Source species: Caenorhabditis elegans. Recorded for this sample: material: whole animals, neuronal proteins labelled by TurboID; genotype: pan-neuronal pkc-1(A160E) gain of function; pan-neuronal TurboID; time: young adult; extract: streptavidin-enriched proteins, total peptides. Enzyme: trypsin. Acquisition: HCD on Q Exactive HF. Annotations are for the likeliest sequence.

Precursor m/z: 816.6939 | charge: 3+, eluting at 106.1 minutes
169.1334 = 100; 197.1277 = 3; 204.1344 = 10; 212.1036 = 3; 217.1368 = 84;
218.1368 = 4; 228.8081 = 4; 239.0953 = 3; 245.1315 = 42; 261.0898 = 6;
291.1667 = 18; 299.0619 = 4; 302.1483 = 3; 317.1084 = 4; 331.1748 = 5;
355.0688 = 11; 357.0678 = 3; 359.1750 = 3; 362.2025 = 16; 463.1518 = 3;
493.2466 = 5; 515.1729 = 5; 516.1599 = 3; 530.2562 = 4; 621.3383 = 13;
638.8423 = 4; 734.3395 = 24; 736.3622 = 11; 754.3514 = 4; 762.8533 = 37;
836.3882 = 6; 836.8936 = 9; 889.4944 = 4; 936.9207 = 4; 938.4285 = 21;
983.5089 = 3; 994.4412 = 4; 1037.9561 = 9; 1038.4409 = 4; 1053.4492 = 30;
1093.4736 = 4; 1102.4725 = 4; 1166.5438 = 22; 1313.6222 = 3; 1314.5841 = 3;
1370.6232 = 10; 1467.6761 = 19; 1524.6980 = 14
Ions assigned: 204.1344 = y2 +GK, 291.1667 = y3 +S, 362.2025 = y4 +A, 493.2466 = y5 +M, 621.3383 = y6 +K, 736.3622 = y7 +D, 938.4285 = y9 +SD, 1053.4492 = y10 +D, 1166.5438 = y11 +L, 1370.6232 = y13 +GF, 1467.6761 = y14 +P, 734.3395 = y14(2+), 1524.6980 = y15 +G, 762.8533 = y15(2+), 836.3882 = y16(2+) +F, 936.9207 = y18(2+) +NS, 994.4412 = y19(2+) +D, 1037.9561 = y20(2+) +S, 1102.4725 = y21(2+) +E, 245.1315 = b2 +LM, 1093.4736 = y21-18(2+), 217.1368 = a2, 212.1036 = int(GPG), 261.0898 = int(ME), 302.1483 = int(FGP), 317.1084 = int(SDN), 463.1518 = int(MESD), 836.8936 = y16(2+) 13C
Proposed sequence: LMESDNSFGPGFLDSDDKMASGK
Match confidence: 0.99
Modified residues: none; Elemental formula: C103H158N26O39S2; Calculated mass: 2447.0621 Da; Bonds covered: 17 of 22; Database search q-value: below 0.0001; Taxon: Caenorhabditis elegans; Neutral mass: 2447.060 Da; Order not shown by the fragments: L1-M2, N6-S7, G11-F12, S15-D16, G22-K23